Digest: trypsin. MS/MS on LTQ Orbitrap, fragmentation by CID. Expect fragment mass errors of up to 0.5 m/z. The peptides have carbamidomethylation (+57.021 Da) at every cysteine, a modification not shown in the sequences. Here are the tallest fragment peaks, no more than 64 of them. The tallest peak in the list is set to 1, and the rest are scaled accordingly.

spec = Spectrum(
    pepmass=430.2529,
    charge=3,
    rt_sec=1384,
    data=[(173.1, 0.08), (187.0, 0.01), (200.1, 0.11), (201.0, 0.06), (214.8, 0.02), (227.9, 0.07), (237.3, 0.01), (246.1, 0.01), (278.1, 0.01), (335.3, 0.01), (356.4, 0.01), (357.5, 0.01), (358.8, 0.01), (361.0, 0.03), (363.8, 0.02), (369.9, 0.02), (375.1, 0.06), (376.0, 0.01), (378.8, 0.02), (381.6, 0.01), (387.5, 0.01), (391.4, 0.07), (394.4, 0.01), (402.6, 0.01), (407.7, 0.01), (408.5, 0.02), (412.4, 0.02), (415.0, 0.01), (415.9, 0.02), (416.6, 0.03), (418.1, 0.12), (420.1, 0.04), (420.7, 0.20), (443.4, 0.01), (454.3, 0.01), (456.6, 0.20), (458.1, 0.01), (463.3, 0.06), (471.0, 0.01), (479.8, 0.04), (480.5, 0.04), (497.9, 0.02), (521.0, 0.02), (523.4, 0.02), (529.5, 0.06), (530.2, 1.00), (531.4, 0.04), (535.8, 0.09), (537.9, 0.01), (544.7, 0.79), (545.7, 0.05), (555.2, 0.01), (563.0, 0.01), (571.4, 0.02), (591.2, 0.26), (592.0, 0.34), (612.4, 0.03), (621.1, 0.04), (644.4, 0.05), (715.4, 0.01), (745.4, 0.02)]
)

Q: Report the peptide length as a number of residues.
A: It has 11 residues.

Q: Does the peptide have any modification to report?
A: Modifications to report: none.

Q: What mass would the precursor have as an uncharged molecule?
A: M = (m/z − 1.00728) × 3 = 1287.737 Da.

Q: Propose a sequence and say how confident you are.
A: SLYTVIRATHK
How sure: high, 95%

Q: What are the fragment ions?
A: y9²⁺ (544.7), y9-H2O²⁺ (535.8), a2 (173.1), y8²⁺ (463.3), y5 (612.4)